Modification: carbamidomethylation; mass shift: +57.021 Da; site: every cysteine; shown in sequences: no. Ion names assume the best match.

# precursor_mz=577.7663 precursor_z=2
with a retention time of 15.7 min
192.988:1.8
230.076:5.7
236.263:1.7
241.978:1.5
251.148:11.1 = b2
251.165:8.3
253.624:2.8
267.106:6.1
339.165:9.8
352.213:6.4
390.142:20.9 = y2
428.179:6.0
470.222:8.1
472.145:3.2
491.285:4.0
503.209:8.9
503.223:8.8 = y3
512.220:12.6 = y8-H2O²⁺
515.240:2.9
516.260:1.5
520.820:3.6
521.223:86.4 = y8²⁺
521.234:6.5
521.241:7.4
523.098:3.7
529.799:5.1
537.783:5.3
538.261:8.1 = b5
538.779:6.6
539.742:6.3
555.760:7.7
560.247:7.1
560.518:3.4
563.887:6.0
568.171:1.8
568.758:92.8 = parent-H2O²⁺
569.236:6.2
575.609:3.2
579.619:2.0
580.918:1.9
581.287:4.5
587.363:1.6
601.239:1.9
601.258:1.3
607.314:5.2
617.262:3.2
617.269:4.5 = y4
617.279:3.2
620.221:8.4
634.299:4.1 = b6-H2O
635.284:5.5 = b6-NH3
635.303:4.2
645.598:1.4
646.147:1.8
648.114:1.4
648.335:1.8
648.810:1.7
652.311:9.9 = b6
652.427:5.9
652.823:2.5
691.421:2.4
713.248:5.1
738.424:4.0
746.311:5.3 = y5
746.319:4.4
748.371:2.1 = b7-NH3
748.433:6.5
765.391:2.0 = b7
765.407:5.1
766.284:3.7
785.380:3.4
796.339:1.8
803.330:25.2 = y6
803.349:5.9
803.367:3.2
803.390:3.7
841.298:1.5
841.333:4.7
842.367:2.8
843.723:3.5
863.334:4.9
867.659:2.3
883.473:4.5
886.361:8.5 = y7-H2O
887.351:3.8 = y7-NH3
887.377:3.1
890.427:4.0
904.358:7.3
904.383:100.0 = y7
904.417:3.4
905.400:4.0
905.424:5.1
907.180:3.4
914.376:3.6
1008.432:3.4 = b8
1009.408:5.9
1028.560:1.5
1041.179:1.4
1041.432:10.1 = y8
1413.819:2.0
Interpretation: IHTGENLY(+79.97)K, possible or LHTGENLY(+79.97)K, possible
The I/L forms fit the peaks equally well.
Neutral mass: 1153.518 Da

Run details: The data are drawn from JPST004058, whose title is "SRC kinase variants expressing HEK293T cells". Species sampled: Homo sapiens. Sample details: strain: HEK293T; material: cell lysate; extract: TiO2 phosphopeptide enrichment. The digesting enzyme was trypsin.